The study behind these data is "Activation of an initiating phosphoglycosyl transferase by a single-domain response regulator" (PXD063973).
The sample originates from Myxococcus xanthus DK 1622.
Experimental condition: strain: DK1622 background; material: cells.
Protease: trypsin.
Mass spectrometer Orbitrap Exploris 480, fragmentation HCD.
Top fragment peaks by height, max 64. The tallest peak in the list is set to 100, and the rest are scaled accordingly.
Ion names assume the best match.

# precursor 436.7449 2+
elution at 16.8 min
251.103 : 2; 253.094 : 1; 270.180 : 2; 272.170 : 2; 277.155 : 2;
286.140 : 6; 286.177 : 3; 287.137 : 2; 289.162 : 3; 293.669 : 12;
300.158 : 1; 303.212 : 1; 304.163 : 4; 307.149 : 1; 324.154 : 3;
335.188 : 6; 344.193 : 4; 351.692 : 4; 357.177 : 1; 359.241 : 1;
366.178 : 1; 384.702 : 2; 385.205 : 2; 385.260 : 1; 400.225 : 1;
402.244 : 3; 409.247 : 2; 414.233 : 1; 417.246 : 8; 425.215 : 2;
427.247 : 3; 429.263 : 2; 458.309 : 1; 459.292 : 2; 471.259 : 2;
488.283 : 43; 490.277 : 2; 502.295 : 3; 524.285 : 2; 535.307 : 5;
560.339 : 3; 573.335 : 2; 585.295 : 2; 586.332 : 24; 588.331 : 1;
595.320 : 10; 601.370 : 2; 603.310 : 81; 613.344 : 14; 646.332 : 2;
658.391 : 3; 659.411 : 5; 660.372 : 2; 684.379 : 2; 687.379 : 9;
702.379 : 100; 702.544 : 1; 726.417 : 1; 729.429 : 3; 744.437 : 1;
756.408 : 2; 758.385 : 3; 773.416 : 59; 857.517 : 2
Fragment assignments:
ion	m/z
y2 +ER	304.163
y3 +L	417.246
y4 +A	488.283
y5 +D	603.310
y6 +V	702.379
y6^2+	351.692
y7 +A	773.416
b3 +VAV	270.180
b4 +D	385.205
y2-17	287.137
y4-17	471.259
y5-18	585.295
int AVD	286.140
int DAL	300.158
int AVDA	357.177
Assignment: VAVDALER
Confidence in the match: 0.99
Modifications: none
Chemical formula: C37H65N11O13
Calculated monoisotopic mass: 871.4763 Da
Mass error: -1.2 ppm
Backbone bonds with an ion: 6 of 7
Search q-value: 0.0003
Protein's organism: Myxococcus xanthus